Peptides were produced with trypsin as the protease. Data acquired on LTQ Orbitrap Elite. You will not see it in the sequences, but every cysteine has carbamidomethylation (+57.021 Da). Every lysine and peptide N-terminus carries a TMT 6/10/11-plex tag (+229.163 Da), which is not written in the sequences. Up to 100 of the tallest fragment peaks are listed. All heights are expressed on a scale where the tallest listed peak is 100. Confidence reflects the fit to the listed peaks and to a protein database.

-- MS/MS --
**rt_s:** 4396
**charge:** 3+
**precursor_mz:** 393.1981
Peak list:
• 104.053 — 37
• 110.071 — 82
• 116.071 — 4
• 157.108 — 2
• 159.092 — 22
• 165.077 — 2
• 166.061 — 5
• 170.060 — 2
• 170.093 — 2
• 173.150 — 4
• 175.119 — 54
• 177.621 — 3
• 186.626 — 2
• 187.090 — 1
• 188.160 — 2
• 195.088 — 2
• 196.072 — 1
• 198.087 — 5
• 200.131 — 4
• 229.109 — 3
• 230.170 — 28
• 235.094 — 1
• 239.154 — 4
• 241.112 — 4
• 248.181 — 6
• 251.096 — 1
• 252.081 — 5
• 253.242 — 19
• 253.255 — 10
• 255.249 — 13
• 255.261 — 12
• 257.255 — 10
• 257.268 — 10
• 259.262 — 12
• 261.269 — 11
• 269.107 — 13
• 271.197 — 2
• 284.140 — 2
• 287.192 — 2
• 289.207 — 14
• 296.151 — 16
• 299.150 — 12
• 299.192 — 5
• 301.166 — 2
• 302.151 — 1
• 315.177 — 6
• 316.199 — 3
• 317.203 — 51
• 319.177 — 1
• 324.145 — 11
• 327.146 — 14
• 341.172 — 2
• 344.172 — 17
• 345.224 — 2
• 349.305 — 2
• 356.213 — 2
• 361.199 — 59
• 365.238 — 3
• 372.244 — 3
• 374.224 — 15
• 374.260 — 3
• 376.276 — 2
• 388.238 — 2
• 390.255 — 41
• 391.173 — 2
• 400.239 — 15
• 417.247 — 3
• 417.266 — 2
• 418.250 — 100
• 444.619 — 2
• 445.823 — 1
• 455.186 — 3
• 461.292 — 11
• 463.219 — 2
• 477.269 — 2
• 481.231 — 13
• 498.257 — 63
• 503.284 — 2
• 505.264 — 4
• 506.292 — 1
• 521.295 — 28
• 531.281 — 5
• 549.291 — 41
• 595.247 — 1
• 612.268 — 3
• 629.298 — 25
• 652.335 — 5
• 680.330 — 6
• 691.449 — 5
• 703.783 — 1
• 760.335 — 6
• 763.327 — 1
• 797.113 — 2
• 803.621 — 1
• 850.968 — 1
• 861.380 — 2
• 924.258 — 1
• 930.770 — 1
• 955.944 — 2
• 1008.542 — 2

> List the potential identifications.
{"STMMHWR": "fairly high, 90%"}

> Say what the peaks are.
- 104.05: imm. M
- 110.07: imm. H
- 157.11: y1-H2O
- 159.09: imm. W
- 175.12: y1
- 230.17: tag ion
- 241.11: MH-CO internal
- 269.11: MH internal
- 289.21: a1
- 296.15: HW-CO internal
- 317.20: b1
- 324.15: HW internal
- 344.17: y2-NH3
- 361.20: y2
- 390.26: a2
- 400.24: b2-H2O
- 418.25: b2
- 455.19: MHW internal
- 481.23: y3-NH3
- 498.26: y3
- 521.30: a3
- 531.28: b3-H2O
- 549.29: b3
- 612.27: y4-NH3
- 629.30: y4
- 652.34: a4
- 680.33: b4
- 760.34: y5
- 861.38: y6